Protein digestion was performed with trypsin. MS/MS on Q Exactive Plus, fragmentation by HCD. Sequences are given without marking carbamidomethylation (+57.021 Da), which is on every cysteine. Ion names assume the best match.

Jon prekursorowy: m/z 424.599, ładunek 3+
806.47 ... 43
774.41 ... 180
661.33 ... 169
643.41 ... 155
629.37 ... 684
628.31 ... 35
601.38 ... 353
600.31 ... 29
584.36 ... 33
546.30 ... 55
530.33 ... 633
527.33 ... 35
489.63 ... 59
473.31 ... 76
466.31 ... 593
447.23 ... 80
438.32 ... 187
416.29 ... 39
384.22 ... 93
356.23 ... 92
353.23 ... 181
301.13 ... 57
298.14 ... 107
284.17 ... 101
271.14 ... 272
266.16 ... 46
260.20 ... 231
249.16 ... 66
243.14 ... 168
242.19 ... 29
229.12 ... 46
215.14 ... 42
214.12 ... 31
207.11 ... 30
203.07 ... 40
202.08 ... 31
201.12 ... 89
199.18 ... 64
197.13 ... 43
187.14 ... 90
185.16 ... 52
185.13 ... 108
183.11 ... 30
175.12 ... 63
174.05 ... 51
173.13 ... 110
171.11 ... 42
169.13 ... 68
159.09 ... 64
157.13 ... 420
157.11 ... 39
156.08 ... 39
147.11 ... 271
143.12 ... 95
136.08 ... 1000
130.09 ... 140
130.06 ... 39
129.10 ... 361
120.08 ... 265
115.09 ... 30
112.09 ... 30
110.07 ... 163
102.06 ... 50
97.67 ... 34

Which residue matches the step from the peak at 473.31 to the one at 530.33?
Delta = 57.02; match: glycine (G) (residue mass 57.02).

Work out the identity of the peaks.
{"147.11": "y1 +K", "260.20": "y2 +I", "416.29": "y4 +GV", "473.31": "y5 +G", "530.33": "y6 +G", "643.41": "y7 +I", "806.47": "y8 +Y", "353.23": "b3 +RPV", "466.31": "b4 +L", "629.37": "b5 +Y", "129.10": "y1-18", "130.09": "y1-17", "242.19": "y2-18", "438.32": "a4", "601.38": "a5", "143.12": "internal IG-28", "169.13": "internal PV-28", "171.11": "internal IG", "197.13": "internal PV", "214.12": "internal GGV", "271.14": "internal GGGV", "112.09": "imm(R-17)", "136.08": "imm(Y)"}

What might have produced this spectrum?
RPVLYIGGGVIK, probability 99%

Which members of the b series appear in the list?
b3, b4 and b5.

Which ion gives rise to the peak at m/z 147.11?
The peak at m/z 147.11 comes from y1, that is, the last residue (K), charge 1+.

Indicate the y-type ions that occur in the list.
y1, y2, y4, y5, y6, y7 and y8.